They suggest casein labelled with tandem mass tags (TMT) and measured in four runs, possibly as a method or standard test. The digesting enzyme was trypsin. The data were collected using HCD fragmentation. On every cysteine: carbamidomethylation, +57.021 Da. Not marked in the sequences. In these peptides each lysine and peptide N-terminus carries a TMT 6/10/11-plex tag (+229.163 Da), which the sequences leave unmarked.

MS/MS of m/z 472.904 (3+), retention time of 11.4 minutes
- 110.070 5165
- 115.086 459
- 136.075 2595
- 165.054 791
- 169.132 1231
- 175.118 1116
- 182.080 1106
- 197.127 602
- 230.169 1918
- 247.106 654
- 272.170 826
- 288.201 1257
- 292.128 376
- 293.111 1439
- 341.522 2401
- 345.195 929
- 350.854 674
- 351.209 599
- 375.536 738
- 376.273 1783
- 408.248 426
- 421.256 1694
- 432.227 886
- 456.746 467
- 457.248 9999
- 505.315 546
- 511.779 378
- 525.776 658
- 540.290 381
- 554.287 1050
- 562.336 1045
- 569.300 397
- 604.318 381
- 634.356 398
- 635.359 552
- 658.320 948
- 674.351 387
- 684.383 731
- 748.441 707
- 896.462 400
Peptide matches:
#1 DSLRPDHGQY: 99%
Modifications: only the fixed ones
Molecular formula: C58[13C]4H94N17[15N]O20
Matched intensity: 57%
Residues whose order the peaks leave open: L3-R4, P5-D6
Explained peaks: imm. H (110.070) | imm. Y (136.075) | y1 (182.080) | whole tag (230.169) | y2-H2O (292.128) | y2-NH3 (293.111) | b1 (345.195) | b4^2 (351.209) | b2 (432.227) | b6^2 (457.248) | b7^2 (525.776) | b8^2 (554.287) | b4-NH3 (684.383) | b6-NH3 (896.462)